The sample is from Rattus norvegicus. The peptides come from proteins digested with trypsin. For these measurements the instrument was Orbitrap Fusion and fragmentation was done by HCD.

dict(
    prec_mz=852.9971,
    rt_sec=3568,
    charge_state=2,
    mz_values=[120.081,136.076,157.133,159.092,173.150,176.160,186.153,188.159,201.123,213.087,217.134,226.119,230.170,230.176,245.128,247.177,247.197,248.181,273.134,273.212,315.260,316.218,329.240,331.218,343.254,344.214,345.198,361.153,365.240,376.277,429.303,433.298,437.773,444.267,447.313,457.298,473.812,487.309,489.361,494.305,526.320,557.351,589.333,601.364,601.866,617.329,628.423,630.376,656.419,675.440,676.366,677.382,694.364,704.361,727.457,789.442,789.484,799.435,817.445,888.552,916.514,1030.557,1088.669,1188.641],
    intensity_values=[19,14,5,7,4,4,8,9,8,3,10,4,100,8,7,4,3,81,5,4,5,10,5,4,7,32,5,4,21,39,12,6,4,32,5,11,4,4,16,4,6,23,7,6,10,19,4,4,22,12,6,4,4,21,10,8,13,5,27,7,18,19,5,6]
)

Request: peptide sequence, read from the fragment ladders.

Precursor (2+) at m/z 852.9971: neutral mass 1703.980 Da.

y series, reading in from the C-terminus, initial value water plus a proton (19.018):
y1 376.277: +357.259 = K(+229.16)
y2 489.361: +113.084 = L/I
y3 675.440: +186.079 = W
y4 789.484: +114.044 = N
y5 888.552: +99.068 = V
y7 1088.669: +200.117 = a gap that could be L/I + S, or T + V
End of the y ladder to MH+: 616.32 = a gap that this step does not resolve

b ions read from the N-terminal end; the starting point is a proton (1.007):
b1 344.214: +343.207 = N with the terminal +229.16
b2 457.298: +113.084 = L/I
b3 617.329: +160.031 = C(+57.02)
b4 704.361: +87.032 = S
b5 817.445: +113.084 = L/I
b6 916.514: +99.069 = V
b7 1030.557: +114.043 = N
Last b ion to whole peptide (MH+, less water): 656.42 = a gap that this step does not resolve

Matched peptide: [TMT6plex]-NIC[Carbamidomethyl]SLVNWLK[TMT6plex]. Calculated mass: 1703.980 Da. Caveat: nothing in these steps tells L from I.

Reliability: very strong
What each peak is: 159.09: imm W; 230.17: intact tag; 316.22: a1; 344.21: b1; 361.15: int. IC[Carbamidomethyl]S; 376.28: y1; 429.30: a2; 457.30: b2; 489.36: y2; 589.33: a3; 617.33: b3; 675.44: y3; 676.37: a4; 704.36: b4; 789.48: y4; 799.44: b5-H2O; 817.45: b5; 888.55: y5; 916.51: b6; 1030.56: b7; 1088.67: y7